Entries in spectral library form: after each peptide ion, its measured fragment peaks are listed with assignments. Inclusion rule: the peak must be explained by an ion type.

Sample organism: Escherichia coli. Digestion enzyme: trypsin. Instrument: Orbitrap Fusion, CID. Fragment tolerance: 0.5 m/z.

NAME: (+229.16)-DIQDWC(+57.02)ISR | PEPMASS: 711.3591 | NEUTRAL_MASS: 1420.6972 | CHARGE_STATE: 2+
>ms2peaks
701.36  100 b4
721.32  89 y5
1077.48  25 y8
345.28  16 b1
722.45  14 y5 isotope
964.39  14 y7
887.35  13 b5
1047.41  12 b6
1160.45  12 b7
704.20  8 y5-NH3
836.28  7 y6
586.34  7 b3
1247.53  7 b8
458.32  6 b2
430.35  4 a2
518.19  3 y4-NH3
535.25  3 y4
Confidence in the match: 99%

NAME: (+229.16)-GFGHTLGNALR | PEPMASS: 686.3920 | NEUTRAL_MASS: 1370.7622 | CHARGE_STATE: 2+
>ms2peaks
677.34  100 prec-H2O++
1197.79  67 b10
938.44  36 y9
744.42  27 y7
1084.42  21 b9
628.21  20 b4
1013.54  19 b8
842.38  18 b6
643.33  16 y6
881.52  16 y8
Confidence in the match: 99%

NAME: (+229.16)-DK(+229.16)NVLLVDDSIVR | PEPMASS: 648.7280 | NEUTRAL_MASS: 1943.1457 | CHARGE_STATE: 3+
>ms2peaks
678.62  100 b8++
736.35  98 b9++
474.33  74 y4
571.34  70 b6++
589.28  48 y5
515.31  42 y9++ or b5++
458.24  41 b4++
800.82  37 y12++
803.38  34 y7
916.41  32 y8
475.33  32 y4 isotope
458.90  29 y8++
836.43  29 b11++
1029.59  25 y9
643.07  24 prec-H2O+++
779.36  22 b10++
804.39  22 y7 isotope
620.79  21 b7++
704.26  21 y6
1030.51  20 y9 isotope
885.33  20 b12++
705.28  12 y6 isotope
345.16  11 b1
826.93  7 b11-H2O++
Confidence in the match: 99%